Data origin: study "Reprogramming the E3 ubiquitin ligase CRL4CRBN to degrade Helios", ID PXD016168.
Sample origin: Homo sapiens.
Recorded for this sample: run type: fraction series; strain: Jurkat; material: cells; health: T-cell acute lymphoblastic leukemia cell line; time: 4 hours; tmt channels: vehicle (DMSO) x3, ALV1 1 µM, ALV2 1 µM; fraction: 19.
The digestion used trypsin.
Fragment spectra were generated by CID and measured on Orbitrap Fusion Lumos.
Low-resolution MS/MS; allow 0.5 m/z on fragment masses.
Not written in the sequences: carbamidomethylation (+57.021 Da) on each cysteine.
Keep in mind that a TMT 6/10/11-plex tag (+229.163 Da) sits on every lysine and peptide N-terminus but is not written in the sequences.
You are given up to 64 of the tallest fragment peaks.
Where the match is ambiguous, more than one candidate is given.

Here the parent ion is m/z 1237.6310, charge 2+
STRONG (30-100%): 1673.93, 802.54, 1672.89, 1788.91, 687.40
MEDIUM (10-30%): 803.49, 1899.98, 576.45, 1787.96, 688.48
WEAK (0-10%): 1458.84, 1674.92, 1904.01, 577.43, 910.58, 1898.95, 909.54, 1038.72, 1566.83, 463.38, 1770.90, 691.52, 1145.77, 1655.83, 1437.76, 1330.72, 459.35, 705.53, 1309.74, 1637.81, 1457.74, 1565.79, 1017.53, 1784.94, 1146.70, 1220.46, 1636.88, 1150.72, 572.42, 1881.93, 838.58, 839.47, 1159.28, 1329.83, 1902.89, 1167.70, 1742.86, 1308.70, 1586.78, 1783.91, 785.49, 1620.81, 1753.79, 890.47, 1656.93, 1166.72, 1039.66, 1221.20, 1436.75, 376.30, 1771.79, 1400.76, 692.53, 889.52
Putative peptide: QTIDN(deam)SQGAYQEAFDISK [good, 95%]
Mods: deamidation on N5; Molecular formula: C102[13C]8H170N24[15N]2O38; Precursor mass error: +3.9 ppm; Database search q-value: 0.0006; From protein: 14-3-3 protein theta (YWHAQ, P27348); Protein positions: 140-157; Measured neutral mass: 2473.247 Da; Order not shown by the fragments: Q1-T2
Peak annotations:
ion	m/z
y1+	376.30
y2+	463.38
y3+	576.45
y4+	691.52
y5+	838.58
y6+	909.54
y7+	1038.72
y8+	1166.72
y9+	1329.83
y10+	1400.76
y11+	1457.74
y13+	1672.89
y14+	1787.96
y15+	1902.89
b2+	459.35
b3+	572.42
b4+	687.40
b5+	802.54
b6+	889.52
b7+	1017.53
b9+	1145.77
b10+	1308.70
b11+	1436.75
b12+	1565.79
b13+	1636.88
b14+	1783.91
b15+	1898.95
y13-NH3+	1655.83
y14-NH3+	1770.90
b5-NH3+	785.49
b15-NH3+	1881.93
y3+ 13C	577.43
b4+ 13C	688.48
y4+ 13C	692.53
b5+ 13C	803.49
y7+ 13C	1039.66
b9+ 13C	1146.70
b13+ 13C	1637.81
y13-NH3+ 13C	1656.93
y14-NH3+ 13C	1771.79